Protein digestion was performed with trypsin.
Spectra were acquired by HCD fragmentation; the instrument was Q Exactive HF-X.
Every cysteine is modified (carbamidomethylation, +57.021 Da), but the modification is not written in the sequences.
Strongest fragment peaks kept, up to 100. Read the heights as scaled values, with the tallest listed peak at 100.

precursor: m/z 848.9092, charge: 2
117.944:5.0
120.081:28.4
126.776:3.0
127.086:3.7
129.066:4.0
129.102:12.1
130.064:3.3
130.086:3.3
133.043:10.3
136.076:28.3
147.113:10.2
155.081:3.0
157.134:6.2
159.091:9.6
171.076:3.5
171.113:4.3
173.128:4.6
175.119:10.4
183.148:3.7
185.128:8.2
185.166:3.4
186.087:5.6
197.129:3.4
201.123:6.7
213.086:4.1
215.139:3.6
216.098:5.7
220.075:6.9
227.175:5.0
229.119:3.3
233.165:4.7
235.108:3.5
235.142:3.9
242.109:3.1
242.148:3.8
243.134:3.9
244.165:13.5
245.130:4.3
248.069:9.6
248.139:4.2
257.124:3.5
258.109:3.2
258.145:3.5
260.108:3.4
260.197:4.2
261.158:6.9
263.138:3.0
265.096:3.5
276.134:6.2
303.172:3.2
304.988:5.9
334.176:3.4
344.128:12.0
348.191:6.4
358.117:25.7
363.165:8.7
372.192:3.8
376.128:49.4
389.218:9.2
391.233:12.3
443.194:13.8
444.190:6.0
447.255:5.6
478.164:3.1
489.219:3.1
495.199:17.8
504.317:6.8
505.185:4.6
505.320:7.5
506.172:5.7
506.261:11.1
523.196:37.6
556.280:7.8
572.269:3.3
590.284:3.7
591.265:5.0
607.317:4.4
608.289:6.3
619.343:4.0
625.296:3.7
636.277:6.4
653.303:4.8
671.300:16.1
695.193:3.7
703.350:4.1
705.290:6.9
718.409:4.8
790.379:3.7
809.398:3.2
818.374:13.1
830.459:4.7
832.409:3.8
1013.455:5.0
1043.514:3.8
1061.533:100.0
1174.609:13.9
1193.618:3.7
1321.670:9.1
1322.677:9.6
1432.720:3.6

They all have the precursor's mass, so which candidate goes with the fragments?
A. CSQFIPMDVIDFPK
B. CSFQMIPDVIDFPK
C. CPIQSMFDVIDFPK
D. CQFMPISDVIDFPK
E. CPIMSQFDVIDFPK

Candidate A. Tally of matched b and y ions: 12 for A, 9 for B, 7 for C, 6 for D and 6 for E.

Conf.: 0.99
Ions assigned:
* 120.081 = imm. F
* 129.102 = y1-H2O+
* 130.086 = y1-NH3+
* 133.043 = a1+
* 147.113 = y1+
* 201.123 = internal ID-CO
* 216.098 = internal SQ
* 220.075 = a2+
* 229.119 = internal ID
* 233.165 = internal FI-CO
* 244.165 = y2+
* 245.130 = internal FP
* 248.069 = b2+
* 248.139 = internal QF-CO
* 261.158 = internal FI
* 276.134 = internal QF
* 344.128 = internal PMD
* 358.117 = b3-H2O+
* 363.165 = internal SQF
* 376.128 = b3+
* 389.218 = internal QFI
* 391.233 = y3+
* 443.194 = internal PMDV
* 495.199 = a4+
* 505.185 = b4-H2O+
* 506.172 = b4-NH3+
* 506.261 = y4+
* 523.196 = b4+
* 556.280 = internal PMDVI
* 608.289 = a5+
* 619.343 = y5+
* 636.277 = b5+
* 718.409 = y6+
* 1043.514 = y9-H2O+
* 1061.533 = y9+
* 1174.609 = y10+
* 1432.720 = y12-NH3+